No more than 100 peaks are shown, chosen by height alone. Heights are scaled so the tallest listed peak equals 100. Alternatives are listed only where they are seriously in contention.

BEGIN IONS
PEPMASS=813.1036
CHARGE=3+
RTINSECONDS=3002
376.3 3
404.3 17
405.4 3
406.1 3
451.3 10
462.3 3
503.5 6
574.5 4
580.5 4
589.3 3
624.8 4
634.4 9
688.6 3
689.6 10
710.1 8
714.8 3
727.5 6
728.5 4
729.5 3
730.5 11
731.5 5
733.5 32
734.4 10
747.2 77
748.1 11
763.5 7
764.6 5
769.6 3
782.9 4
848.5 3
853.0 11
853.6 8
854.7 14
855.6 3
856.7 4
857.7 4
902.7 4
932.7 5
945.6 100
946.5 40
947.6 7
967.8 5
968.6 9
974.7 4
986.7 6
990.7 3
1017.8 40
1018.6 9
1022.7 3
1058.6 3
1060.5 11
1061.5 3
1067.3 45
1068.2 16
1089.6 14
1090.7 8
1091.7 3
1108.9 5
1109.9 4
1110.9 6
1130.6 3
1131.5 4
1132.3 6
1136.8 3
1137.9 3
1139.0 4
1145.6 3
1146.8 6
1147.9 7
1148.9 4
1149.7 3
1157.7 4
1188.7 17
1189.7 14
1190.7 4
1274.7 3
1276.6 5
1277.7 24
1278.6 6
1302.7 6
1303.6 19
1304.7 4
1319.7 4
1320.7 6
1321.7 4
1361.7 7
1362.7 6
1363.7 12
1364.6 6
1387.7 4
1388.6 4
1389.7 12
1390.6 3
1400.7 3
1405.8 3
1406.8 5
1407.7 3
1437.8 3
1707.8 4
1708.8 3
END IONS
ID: [+304.2054]-VVARPPPVGAEDPDVTASAER [99%]
Formula: C98[13C]7H173N30[15N]O35
Intensity explained: 52%
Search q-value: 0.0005
Measured neutral mass: 2436.289 Da
Annotation:
m/z 945.6: y9+
m/z 747.2: b12++
m/z 1067.3: b19++
m/z 946.5: y9+ isotope
m/z 1017.8: y20++
m/z 733.5: y7+
m/z 404.3: b1+
m/z 854.7: y17++
m/z 1060.5: y10+
m/z 853.0: b14++
m/z 730.5: b4+
m/z 689.6: b11++
m/z 734.4: y7+ isotope
m/z 634.4: y6+
m/z 1132.3: b20++
m/z 503.5: b2+
m/z 731.5: b4+ isotope
m/z 932.7: y18++
m/z 1707.8: y17+
m/z 902.7: b15++
m/z 574.5: b3+
m/z 405.4: b1+ isotope
m/z 1708.8: y17+ isotope
m/z 1061.5: y10+ isotope
m/z 848.5: y8+
m/z 376.3: a1+
m/z 462.3: y4+

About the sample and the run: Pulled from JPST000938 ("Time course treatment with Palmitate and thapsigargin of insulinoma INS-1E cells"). Sample: Rattus rattus. Protease used: trypsin. Mass spectrometer: LTQ Orbitrap Velos. Fragmentation method: CID. MS2 resolution: low (0.5 m/z tolerance).